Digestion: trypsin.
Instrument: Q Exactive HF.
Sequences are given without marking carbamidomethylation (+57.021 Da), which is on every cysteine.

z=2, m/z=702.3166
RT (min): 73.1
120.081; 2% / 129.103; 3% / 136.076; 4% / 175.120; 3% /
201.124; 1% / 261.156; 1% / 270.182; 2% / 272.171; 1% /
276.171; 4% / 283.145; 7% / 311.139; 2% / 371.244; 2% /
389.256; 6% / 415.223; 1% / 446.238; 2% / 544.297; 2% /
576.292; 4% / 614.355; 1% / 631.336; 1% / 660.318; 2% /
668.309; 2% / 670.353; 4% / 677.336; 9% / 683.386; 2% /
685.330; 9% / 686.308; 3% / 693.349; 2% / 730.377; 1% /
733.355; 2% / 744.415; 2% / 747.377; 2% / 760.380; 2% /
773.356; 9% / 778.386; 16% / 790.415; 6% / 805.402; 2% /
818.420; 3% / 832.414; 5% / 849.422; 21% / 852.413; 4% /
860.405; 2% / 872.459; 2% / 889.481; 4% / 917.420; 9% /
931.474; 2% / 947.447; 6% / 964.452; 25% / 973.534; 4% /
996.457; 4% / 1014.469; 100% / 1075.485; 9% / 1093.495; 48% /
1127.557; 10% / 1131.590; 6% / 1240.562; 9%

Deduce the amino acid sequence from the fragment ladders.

The precursor's neutral mass is 1402.619 Da, given m/z 702.3166 and charge 2+.

With water plus a proton (19.018) as the starting point, the y ladder from the C-terminus reads:
y1 175.120: +156.102 = R
y2 276.171: +101.051 = T
y4 576.292: +300.121 = a mass that would fit H + Y, or N + W
y5 677.336: +101.044 = T
y6 778.386: +101.050 = T
y7 849.422: +71.036 = A
y8 964.452: +115.030 = D
y9 1093.495: +129.043 = E
y10 1240.562: +147.067 = F
The last y ion falls 163.06 short of MH+, which corresponds to Y

That gives YFEDATT(300.121 Da)TR; these steps do not settle the rest.

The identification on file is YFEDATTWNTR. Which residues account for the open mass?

The gap of 300.121 is WN, calculated 300.122.
The peptide's calculated mass is 1402.615 Da.

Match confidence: confident, 99%
Ions assigned:
* 120.081 = imm(F)
* 136.076 = imm(Y)
* 175.120 = y1
* 276.171 = y2
* 283.145 = a2
* 311.139 = b2
* 576.292 = y4
* 660.318 = y5-NH3
* 677.336 = y5
* 760.380 = y6-H2O
* 778.386 = y6
* 849.422 = y7
* 964.452 = y8
* 1075.485 = y9-H2O
* 1093.495 = y9
* 1240.562 = y10